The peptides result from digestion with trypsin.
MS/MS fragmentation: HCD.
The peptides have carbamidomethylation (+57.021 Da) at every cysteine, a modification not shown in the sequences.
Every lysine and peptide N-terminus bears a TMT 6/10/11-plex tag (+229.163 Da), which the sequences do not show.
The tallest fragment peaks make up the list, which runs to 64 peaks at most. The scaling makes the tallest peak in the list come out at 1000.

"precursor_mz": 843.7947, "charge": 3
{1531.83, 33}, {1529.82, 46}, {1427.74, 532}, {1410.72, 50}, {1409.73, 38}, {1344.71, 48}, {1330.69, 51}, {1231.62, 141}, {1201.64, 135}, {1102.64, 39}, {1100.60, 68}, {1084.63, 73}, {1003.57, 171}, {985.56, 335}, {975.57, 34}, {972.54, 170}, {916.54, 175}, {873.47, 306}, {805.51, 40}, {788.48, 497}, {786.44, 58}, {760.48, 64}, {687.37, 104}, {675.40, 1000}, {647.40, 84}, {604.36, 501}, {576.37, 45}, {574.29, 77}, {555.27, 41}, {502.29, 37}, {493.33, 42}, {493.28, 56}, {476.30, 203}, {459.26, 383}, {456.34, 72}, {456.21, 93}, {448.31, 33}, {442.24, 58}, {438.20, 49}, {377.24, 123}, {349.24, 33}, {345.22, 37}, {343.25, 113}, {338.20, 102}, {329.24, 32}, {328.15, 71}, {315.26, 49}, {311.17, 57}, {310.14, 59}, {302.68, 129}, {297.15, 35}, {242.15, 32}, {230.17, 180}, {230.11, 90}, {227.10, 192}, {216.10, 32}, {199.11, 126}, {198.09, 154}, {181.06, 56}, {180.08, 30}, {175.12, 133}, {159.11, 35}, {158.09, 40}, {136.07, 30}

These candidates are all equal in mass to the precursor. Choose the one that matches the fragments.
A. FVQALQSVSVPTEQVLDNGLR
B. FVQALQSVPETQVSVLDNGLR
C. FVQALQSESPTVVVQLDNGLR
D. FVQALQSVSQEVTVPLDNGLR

Candidate B: FVQALQSVPETQVSVLDNGLR. b and y ion matches: 15 for A, 20 for B, 12 for C and 14 for D.

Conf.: 0.99
Interpreted peaks: 158.09 y1-NH3; 175.12 y1; 198.09 QS-H2O internal; 199.11 PE-CO internal; 216.10 QS internal; 227.10 PE internal; 230.11 TQ internal; 230.17 cleaved tag; 242.15 LQ internal; 310.14 PET-H2O internal; 328.15 PET internal; 345.22 y3; 349.24 a1; 377.24 b1; 442.24 y4-NH3; 448.31 a2; 456.21 PETQ internal; 459.26 y4; 476.30 b2; 555.27 PETQV internal; 574.29 y5; 576.37 a3; 604.36 b3; 647.40 a4; 675.40 b4; 687.37 y6; 760.48 a5; 786.44 y7; 788.48 b5; 873.47 y8; 916.54 b6; 972.54 y9; 975.57 a7; 985.56 b7-H2O; 1003.57 b7; 1084.63 b8-H2O; 1100.60 y10; 1102.64 b8; 1201.64 y11; 1330.69 y12; 1409.73 y13-H2O; 1410.72 y13-NH3; 1427.74 y13